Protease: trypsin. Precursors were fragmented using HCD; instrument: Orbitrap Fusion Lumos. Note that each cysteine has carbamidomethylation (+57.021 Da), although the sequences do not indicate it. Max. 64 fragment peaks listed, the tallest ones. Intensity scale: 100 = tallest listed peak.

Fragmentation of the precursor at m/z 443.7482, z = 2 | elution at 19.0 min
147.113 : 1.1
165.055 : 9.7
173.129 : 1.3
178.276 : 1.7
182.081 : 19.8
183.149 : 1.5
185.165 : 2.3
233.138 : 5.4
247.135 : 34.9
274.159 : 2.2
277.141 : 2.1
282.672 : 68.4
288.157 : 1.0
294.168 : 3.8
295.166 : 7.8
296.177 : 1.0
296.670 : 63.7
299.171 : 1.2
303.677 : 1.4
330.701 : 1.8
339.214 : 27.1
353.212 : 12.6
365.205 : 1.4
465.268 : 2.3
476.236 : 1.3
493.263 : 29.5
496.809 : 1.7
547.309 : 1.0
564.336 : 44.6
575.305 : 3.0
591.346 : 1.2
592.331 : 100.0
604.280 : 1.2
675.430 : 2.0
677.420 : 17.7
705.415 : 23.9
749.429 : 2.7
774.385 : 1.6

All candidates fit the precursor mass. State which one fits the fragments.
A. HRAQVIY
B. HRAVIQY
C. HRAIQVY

Best fit: A
Matched b and y fragment ions: 11 for A, 6 for B and 7 for C.

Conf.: near certain
Identified fragments:
m/z 182.081: y1
m/z 247.135: b4++
m/z 277.141: b2-NH3
m/z 288.157: b5-NH3++
m/z 294.168: b2
m/z 295.166: y2
m/z 296.670: b5++
m/z 299.171: internal-AQV
m/z 353.212: b6++
m/z 365.205: b3
m/z 465.268: a4
m/z 476.236: b4-NH3
m/z 493.263: b4
m/z 564.336: a5
m/z 575.305: b5-NH3
m/z 592.331: b5
m/z 677.420: a6
m/z 705.415: b6
m/z 749.429: y6